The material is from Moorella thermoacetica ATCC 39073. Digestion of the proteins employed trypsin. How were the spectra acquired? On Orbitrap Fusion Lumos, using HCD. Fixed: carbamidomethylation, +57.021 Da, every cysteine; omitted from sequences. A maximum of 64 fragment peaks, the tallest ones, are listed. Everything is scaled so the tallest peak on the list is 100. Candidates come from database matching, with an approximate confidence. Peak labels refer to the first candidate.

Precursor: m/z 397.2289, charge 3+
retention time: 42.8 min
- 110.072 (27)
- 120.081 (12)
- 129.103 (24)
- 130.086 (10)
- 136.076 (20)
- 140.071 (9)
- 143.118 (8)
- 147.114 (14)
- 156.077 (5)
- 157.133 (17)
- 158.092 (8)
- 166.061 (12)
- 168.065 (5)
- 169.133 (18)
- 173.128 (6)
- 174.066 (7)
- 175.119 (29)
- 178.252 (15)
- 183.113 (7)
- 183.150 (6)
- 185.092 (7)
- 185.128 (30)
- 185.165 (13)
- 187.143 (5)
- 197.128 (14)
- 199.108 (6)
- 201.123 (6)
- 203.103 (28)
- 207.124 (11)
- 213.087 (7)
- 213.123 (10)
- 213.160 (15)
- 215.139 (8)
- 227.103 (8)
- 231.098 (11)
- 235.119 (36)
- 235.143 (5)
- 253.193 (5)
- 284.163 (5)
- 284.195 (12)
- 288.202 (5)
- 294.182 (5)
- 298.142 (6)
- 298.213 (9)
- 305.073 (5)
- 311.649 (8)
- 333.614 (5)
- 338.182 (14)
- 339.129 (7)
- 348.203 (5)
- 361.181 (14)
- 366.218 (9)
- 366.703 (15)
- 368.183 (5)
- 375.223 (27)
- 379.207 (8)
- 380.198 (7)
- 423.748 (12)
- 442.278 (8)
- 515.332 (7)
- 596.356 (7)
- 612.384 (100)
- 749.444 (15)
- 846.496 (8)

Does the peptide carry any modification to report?
None to report.

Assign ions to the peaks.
{"y1": 175.119, "y2": 288.202, "y4": 515.332, "y5": 612.384, "y6": 749.444, "y6++": 375.223, "y7": 846.496, "y7++": 423.748, "b2": 231.098, "b6++": 338.182, "y1-NH3": 158.092, "b2-H2O": 213.087, "a2": 203.103, "LPH internal": 348.203, "immonium H": 110.072}

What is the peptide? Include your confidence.
TELPHPNLLR - 99%

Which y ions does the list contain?
y1, y2, y4, y5, y6 and y7.

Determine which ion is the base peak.
The identity of the m/z 612.384 peak is y5: the last 5 residues (PNLLR), charge 1+.

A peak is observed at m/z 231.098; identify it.
Peak at m/z 231.098, assigned b2: the first 2 residues (TE), charge 1+.